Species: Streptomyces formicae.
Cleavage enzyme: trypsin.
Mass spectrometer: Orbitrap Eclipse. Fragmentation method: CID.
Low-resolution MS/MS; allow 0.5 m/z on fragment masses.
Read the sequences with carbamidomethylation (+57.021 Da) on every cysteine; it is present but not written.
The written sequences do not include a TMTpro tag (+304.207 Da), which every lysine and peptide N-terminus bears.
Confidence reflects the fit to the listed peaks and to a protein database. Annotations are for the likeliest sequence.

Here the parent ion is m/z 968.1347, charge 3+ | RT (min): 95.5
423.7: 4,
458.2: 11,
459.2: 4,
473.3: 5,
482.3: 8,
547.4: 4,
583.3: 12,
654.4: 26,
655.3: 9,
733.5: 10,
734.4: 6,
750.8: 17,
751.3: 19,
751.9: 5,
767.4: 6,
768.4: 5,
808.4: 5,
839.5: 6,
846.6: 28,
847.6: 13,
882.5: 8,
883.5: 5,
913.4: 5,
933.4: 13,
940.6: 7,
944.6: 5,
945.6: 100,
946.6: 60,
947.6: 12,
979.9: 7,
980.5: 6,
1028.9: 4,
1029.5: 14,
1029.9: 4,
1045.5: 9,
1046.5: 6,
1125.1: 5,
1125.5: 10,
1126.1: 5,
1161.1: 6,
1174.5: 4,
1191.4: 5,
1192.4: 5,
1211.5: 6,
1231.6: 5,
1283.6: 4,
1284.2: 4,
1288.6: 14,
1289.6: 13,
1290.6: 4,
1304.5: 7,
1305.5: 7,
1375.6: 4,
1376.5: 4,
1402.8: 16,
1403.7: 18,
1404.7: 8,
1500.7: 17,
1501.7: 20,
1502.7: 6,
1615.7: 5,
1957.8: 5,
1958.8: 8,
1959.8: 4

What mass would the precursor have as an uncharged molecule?
2901.382 Da. Working: subtract the proton mass 1.00728 from the m/z, then multiply by 3.

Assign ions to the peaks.
482.3 y4; 547.4 b2; 583.3 y5; 654.4 y6; 655.3 y6 M+1; 733.5 b3; 734.4 b3 M+1; 750.8 y14++; 767.4 y7; 846.6 b4; 847.6 b4 M+1; 882.5 y8; 883.5 y8 M+1; 945.6 b5; 946.6 b5 M+1; 1028.9 y19++; 1045.5 y9; 1046.5 y9 M+1; 1125.5 b17++; 1174.5 y10; 1231.6 y11; 1288.6 y12 or b8; 1402.8 b9; 1403.7 y13; 1404.7 y13 M+1; 1500.7 y14; 1957.8 y18

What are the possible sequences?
{"EIWIVPDMNPDGGEYDIATGSYR": "almost certain"}

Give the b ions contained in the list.
b2, b3, b4, b5, b9 and b17.